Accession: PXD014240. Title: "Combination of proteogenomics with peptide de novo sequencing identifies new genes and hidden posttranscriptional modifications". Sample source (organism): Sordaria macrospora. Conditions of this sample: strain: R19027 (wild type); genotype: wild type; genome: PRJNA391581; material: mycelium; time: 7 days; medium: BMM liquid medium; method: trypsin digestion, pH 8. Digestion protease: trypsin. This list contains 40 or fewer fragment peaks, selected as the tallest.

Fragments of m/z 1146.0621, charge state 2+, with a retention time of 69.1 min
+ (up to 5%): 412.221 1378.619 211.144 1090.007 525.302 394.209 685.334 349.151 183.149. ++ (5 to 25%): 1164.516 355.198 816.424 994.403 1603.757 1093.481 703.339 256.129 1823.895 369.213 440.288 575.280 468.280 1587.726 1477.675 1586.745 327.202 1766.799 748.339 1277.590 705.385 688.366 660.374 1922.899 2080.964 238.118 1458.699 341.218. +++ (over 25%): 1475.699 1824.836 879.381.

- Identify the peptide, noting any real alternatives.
  IPSAVGYQPTLAVDMGQMQER (99%)

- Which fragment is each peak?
  748.339,y6
879.381,y7
994.403,y8
1093.481,y9
1164.516,y10
1277.590,y11
1475.699,y13
1603.757,y14
1766.799,y15
1922.899,y17
2080.964,y19
211.144,b2
369.213,b4
468.280,b5
525.302,b6
688.366,b7
816.424,b8
1586.745,y14-NH3
183.149,a2
341.218,a4
440.288,a5
660.374,a7
238.118,internal-PSA-H2O
256.129,internal-PSA
349.151,internal-GYQ
355.198,internal-PSAV
412.221,internal-PSAVG
575.280,internal-PSAVGY

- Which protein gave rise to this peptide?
  ATP synthase subunit beta (SMACR_04164, A0A8S8ZKG8), residues 313 to 333.

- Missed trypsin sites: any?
  No missed sites.